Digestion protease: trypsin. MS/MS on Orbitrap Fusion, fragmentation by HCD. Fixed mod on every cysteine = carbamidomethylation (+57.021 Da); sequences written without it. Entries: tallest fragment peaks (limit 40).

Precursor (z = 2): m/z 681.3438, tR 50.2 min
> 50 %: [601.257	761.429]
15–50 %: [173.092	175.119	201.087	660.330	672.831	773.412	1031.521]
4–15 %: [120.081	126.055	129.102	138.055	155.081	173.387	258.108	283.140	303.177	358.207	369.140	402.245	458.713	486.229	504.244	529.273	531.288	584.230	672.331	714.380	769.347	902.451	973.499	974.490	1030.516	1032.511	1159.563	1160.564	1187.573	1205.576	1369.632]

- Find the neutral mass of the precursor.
  1360.673 Da, which is the difference m/z − 1.00728 multiplied by 2.

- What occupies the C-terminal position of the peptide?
  R (arginine).

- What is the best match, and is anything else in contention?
  RAEEDPAFASIR 85% / anything else 15%

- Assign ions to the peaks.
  [(175.12, "y1"), (761.43, "y7"), (1205.58, "y11"), (486.23, "b4"), (601.26, "b5"), (769.35, "b7"), (458.71, "b8(2+)"), (1187.57, "b11"), (358.21, "y3-NH3"), (584.23, "b5-NH3"), (672.33, "precursor-H2O(2+)"), (672.83, "precursor-NH3(2+)"), (173.09, "int. AE-CO"), (201.09, "int. AE"), (120.08, "Imm-F")]

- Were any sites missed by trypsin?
  Yes: after R1 (1 in all).

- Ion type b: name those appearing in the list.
  b4, b5, b7, b8 and b11.